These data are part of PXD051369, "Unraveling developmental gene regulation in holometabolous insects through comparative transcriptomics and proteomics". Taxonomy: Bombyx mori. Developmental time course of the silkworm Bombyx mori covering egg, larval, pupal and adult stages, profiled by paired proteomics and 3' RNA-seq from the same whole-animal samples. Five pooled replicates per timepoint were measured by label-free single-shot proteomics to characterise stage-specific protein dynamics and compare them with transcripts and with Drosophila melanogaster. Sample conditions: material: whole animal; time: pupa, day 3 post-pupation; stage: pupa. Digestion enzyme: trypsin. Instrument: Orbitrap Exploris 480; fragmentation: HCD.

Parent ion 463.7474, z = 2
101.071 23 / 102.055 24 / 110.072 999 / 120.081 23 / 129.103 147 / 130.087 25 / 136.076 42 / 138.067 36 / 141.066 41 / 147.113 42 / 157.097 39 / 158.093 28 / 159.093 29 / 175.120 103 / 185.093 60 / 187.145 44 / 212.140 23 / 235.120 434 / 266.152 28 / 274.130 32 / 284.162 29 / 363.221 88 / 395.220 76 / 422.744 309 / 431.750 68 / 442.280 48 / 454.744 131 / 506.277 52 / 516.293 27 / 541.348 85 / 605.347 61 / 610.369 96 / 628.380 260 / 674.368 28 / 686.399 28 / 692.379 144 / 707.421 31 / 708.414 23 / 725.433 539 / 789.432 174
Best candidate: HPSVLAM[+15.9949]R (near certain, 99%)
Molecular formula: C39H67N13O11S
Monoisotopic mass: 925.4804 Da
Error: -0.1 ppm
Backbone bonds with an ion: 5 of 7
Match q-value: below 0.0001
Protein match: Bifunctional purine biosynthesis protein ATIC (A0A8R2HNV9)
Residues: 468-475
Precursor neutral mass: 925.480 Da
Fragment assignments:
101.071 23 unassigned / 102.055 24 unassigned / 110.072 999 imm(H) / 120.081 23 unassigned / 129.103 147 unassigned / 130.087 25 unassigned / 136.076 42 unassigned / 138.067 36 unassigned / 141.066 41 unassigned / 147.113 42 unassigned / 157.097 39 int. PS-28 / 158.093 28 y1-17 / 159.093 29 unassigned / 175.120 103 y1 / 185.093 60 int. PS / 187.145 44 unassigned / 212.140 23 unassigned / 235.120 434 b2 / 266.152 28 int. PSV-18 / 274.130 32 unassigned / 284.162 29 int. PSV / 363.221 88 y7-64^2 / 395.220 76 y7^2 / 422.744 309 unassigned / 431.750 68 p-64^2 / 442.280 48 y4-64 / 454.744 131 p-18^2 / 506.277 52 y4 / 516.293 27 b5-18 / 541.348 85 y5-64 / 605.347 61 b6 / 610.369 96 unassigned / 628.380 260 y6-64 / 674.368 28 y6-18 / 686.399 28 unassigned / 692.379 144 y6 / 707.421 31 unassigned / 708.414 23 unassigned / 725.433 539 y7-64 / 789.432 174 y7